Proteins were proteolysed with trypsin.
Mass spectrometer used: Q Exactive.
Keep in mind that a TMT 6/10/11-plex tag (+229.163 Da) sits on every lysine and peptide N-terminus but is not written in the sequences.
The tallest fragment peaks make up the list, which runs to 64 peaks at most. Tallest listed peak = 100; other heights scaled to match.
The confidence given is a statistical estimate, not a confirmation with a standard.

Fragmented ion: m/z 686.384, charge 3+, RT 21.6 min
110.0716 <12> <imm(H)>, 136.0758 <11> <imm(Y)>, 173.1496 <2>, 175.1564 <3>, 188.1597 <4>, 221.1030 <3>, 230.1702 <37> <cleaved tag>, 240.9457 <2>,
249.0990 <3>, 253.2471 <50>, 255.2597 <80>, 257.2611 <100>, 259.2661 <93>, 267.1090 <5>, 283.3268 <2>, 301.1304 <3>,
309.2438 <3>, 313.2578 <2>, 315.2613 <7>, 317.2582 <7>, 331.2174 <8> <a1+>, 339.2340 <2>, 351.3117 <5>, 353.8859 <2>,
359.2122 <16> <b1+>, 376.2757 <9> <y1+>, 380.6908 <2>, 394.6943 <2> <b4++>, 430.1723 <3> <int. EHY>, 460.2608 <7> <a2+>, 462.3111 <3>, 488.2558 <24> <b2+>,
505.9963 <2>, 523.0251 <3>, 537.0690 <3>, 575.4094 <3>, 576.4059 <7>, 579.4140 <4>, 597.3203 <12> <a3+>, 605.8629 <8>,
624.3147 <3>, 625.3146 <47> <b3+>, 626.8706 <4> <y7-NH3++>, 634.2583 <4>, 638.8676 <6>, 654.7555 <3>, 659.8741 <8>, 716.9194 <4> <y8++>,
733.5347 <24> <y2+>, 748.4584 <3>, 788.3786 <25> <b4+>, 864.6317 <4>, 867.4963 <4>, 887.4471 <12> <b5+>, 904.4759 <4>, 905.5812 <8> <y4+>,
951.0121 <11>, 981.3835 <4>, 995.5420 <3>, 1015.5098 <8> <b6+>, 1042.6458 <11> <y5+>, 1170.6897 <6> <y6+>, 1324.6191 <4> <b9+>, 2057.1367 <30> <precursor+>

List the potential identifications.
EEHYVQHGDKK [0.99]

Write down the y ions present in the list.
y1, y2, y4, y5, y6 and y8.

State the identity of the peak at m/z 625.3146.
The peak at m/z 625.3146 comes from b3+, that is, the first 3 residues (EEH), charge 1+.